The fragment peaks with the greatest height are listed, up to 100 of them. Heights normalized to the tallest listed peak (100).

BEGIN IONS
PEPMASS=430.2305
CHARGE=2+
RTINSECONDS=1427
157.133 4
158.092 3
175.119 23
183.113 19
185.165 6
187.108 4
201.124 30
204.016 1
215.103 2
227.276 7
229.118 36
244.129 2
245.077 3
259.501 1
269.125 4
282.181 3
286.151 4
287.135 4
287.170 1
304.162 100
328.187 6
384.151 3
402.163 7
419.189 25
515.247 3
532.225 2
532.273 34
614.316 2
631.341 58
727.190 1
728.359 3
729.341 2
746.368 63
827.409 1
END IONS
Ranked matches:
1. LDVLDER - confident, 99%
Modified residues: none
Elemental formula: C36H62N10O14
Error: +2.0 ppm
Cleavages seen: 6 of 6
Measured neutral mass: 858.446 Da
Order not shown by the fragments: none
Ions assigned:
175.12 y1+
304.16 y2+
419.19 y3+
532.27 y4+
631.34 y5+
746.37 y6+
229.12 b2+
328.19 b3+
158.09 y1-NH3+
286.15 y2-H2O+
287.14 y2-NH3+
402.16 y3-NH3+
515.25 y4-NH3+
614.32 y5-NH3+
728.36 y6-H2O+
729.34 y6-NH3+
201.12 a2+
187.11 internal DV-CO
215.10 internal DV
245.08 internal DE

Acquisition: Protease: trypsin. Acquired with HCD fragmentation.